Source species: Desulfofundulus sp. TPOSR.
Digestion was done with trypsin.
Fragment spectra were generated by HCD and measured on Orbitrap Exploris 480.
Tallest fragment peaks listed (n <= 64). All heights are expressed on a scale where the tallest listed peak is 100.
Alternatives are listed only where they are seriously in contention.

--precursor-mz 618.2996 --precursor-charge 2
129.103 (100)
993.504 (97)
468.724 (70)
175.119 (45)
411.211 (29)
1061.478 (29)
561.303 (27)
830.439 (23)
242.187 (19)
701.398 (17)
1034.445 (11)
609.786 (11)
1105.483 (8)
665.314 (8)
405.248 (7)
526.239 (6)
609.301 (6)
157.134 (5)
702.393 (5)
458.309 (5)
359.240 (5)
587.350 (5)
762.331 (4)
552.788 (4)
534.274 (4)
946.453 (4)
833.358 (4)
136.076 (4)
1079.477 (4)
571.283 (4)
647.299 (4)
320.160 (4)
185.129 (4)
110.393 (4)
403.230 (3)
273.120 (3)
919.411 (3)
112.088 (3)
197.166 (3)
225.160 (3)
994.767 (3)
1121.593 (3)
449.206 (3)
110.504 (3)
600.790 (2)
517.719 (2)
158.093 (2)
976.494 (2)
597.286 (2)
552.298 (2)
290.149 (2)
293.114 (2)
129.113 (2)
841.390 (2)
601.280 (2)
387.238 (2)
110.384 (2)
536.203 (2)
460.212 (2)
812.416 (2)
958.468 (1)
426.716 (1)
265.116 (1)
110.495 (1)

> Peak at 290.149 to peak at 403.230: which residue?
Difference 113.081, in line with leucine or isoleucine (L/I) (residue mass 113.084).

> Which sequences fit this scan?
LADDRMMIDR
Chance of being right: 99%

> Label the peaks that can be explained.
* 468.724 = y7++
* 175.119 = y1
* 411.211 = y6++
* 1061.478 = b9
* 1034.445 = y8-NH3
* 609.786 = precursor-NH3++
* 1105.483 = y9-NH3
* 665.314 = y5
* 526.239 = y8++
* 609.301 = precursor-H2O++
* 157.134 = a2
* 534.274 = y4
* 946.453 = b8
* 833.358 = b7
* 571.283 = b5
* 647.299 = y5-H2O
* 185.129 = b2
* 403.230 = y3
* 273.120 = y2-NH3
* 919.411 = y7-NH3
* 112.088 = imm R-NH3
* 517.719 = y8-NH3++
* 158.093 = y1-NH3
* 290.149 = y2
* 129.113 = imm R
* 460.212 = y7-NH3++

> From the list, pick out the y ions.
y1, y2, y3, y4, y5, y6, y7 and y8.

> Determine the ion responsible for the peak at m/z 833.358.
Peak m/z 833.358 -> b7: the first 7 residues (LADDRMM), charge 1+.

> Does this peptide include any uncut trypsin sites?
The missed-cleavage count is 1, with no cut after R5.